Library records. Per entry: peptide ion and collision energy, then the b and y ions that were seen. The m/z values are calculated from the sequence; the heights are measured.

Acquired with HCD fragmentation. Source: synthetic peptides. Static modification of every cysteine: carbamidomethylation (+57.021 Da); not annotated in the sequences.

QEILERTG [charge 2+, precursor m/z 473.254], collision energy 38
177.087	9	y2
258.108	10	b2
333.188	32	y3
371.193	1	b3
462.231	58	y4
575.315	100	y5
688.399	68	y6
817.441	12	y7

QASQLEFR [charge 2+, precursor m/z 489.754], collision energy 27
175.119	18	y1
200.103	24	b2
287.135	19	b3
322.187	90	y2
346.690	6	y5^2
390.206	12	y6^2
415.194	1	b4
451.230	93	y3
564.314	99	y4
657.320	2	b6
692.373	24	y5
779.405	100	y6
850.442	22	y7

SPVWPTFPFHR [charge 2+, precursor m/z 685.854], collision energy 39
175.119	40	y1
185.092	41	b2
284.160	40	b3
312.178	4	y2
470.240	5	b4
556.299	18	y4
804.415	16	y6
901.468	100	y7
1059.530	4	b9
1087.547	16	y8
1186.616	5	y9

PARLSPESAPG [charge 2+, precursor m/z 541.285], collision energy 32
169.097	1	b2
173.092	100	y2
244.129	4	y3
311.687	1	b6^2
325.198	1	b3
376.208	4	b7^2
419.725	10	b8^2
455.243	3	b9^2
525.314	6	b5
751.410	9	b7
838.442	15	b8
909.479	65	b9

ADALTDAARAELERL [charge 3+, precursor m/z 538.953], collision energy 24
132.102	3	y1
187.071	18	b2
258.108	24	b3
371.193	5	b4
472.240	2	b5
479.277	2	y8^2
514.796	7	y9^2
530.330	1	y4
572.309	20	y10^2
622.833	100	y11^2
679.375	32	y12^2
714.894	45	y13^2
772.407	10	y14^2

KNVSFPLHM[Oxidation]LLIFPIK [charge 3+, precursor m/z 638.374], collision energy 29
147.113	80	y1
243.145	12	b2
260.197	15	y2
337.187	7	b6^2
342.214	13	b3
357.250	93	y3
462.259	60	b8^2
495.806	8	y8^2
504.318	45	y4
535.776	45	b9^2
564.336	40	y9^2
576.314	35	b5
592.318	42	b10^2
648.860	58	b11^2
669.404	60	y11^2
705.402	70	b12^2
730.486	28	y6
742.939	23	y12^2
778.937	55	b13^2
786.451	100	b7
827.463	5	b14^2
835.989	38	y14^2
843.570	43	y7
884.005	8	b15^2
893.010	77	y15^2
923.510	7	b8
990.606	35	y8
1127.665	8	y9
1337.801	15	y11
1409.797	5	b12

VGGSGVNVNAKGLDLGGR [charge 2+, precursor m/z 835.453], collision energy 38
157.097	11	b2
175.119	12	y1
214.119	22	b3
232.140	3	y2
289.162	17	y3
301.151	5	b4
358.172	27	b5
402.246	100	y4
457.241	9	b6
500.780	3	y10^2
517.273	16	y5
550.315	3	y11^2
571.283	8	b7
607.336	5	y12^2
630.357	9	y6
656.870	3	y13^2
670.352	7	b8
685.381	3	y14^2
687.378	62	y7
757.408	1	y16^2
785.918	4	y17^2
815.473	31	y8
855.432	1	b10
886.510	32	y9
983.527	18	b11
1000.553	66	y10
1040.548	1	b12
1099.622	25	y11
1213.665	41	y12
1312.733	3	y13
1369.755	4	y14

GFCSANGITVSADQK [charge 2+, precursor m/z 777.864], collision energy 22
147.113	7	y1
205.097	6	b2
275.171	18	y2
365.128	35	b3
390.198	16	y3
452.160	6	b4
461.235	15	y4
523.197	16	b5
548.267	83	y5
637.240	12	b6
647.336	22	y6
675.820	72	y13^2
694.261	6	b7
748.384	100	y7
807.345	18	b8
861.468	16	y8
908.393	6	b9
918.489	57	y9
1007.461	15	b10
1032.532	64	y10
1094.494	4	b11
1103.569	28	y11
1165.531	3	b12
1190.601	52	y12
1280.558	6	b13
1350.632	7	y13
1408.616	3	b14

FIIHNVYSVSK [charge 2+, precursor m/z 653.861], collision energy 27
147.113	13	y1
234.145	37	y2
261.160	57	b2
333.213	6	y3
374.244	6	b3
420.245	12	y4
467.243	76	y8^2
511.303	15	b4
523.785	100	y9^2
580.327	16	y10^2
583.309	15	y5
625.346	10	b5
682.377	13	y6
724.414	13	b6
796.420	47	y7
887.477	9	b7
933.479	54	y8
974.509	7	b8
1046.563	34	y9
1073.578	5	b9
1160.610	5	b10

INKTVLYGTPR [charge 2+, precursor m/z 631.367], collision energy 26
175.119	2	y1
228.134	20	b2
272.172	9	y2
356.229	20	b3
373.219	3	y3
430.241	32	y4
457.277	23	b4
517.803	64	y9^2
556.345	14	b5
574.825	48	y10^2
593.304	43	y5
669.429	14	b6
706.388	63	y6
805.457	50	y7
832.493	11	b7
889.514	3	b8
906.504	100	y8
990.562	2	b9
1034.599	21	y9
1148.642	2	y10

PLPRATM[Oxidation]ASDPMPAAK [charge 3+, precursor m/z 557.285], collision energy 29
147.113	12	y1
211.144	18	b2
218.150	6	y2
307.670	6	y6^2
386.240	18	y4
392.213	3	b7^2
427.731	3	b8^2
528.761	8	b10^2
577.287	2	b11^2
614.333	34	y6
642.807	2	b12^2
681.829	2	y13^2
729.360	8	y7
730.355	100	y14^2
783.418	4	b7
786.897	10	y15^2
816.392	3	y8
887.429	3	y9
1056.514	3	b10